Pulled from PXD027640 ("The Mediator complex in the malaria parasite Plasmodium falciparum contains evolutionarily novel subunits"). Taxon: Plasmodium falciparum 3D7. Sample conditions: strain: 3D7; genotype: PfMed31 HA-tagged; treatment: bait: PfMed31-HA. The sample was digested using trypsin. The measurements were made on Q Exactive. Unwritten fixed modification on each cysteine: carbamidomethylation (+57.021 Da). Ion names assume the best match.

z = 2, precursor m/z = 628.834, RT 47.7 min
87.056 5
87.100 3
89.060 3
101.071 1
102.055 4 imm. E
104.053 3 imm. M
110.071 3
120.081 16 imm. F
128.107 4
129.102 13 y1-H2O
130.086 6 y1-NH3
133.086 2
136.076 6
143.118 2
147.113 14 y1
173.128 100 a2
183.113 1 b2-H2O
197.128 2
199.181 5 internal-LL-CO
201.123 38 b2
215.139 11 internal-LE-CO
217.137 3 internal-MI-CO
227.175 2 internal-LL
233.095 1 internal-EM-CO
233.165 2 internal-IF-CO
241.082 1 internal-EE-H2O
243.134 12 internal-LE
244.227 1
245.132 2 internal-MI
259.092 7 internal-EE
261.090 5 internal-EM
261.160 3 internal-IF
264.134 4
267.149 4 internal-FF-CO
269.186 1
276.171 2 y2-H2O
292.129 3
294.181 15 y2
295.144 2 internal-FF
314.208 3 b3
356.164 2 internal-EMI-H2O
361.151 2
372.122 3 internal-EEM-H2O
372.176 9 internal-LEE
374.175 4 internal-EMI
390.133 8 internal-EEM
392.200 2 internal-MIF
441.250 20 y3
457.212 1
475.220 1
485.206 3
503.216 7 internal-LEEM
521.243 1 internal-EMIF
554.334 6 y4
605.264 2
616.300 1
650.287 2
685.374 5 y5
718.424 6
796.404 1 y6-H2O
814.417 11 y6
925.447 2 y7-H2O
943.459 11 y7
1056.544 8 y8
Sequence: SLLEEMIFFK [high, 99%]
Molecular formula: C60H93N11O16S | Theoretical neutral mass: 1255.6522 Da | Matched intensity: 87% | Backbone bonds with an ion: 8 of 9 | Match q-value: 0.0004 | Organism: Plasmodium falciparum | Order not fixed by the main ion series: S1-L2